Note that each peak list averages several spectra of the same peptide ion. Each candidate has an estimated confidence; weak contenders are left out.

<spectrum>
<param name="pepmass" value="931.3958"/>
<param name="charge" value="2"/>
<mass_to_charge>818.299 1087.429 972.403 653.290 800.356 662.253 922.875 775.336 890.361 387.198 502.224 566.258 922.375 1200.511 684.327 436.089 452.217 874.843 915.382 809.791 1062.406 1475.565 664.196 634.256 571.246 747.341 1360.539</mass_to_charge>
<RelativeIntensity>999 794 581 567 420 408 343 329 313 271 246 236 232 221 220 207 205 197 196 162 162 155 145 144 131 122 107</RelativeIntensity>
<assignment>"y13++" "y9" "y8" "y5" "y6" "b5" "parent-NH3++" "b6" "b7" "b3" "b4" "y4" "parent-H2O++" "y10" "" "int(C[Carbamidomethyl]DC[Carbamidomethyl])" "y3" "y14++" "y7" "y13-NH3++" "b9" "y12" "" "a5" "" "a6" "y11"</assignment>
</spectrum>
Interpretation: IIC[Carbamidomethyl]DC[Carbamidomethyl]IDGDFSNYNR
Match confidence: confident
Modified residues: carbamidomethylation on C3 and carbamidomethylation on C5; Stretches of unproven order: Y13-R15

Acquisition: organism=Zea mays. Fragment ions were generated by CID.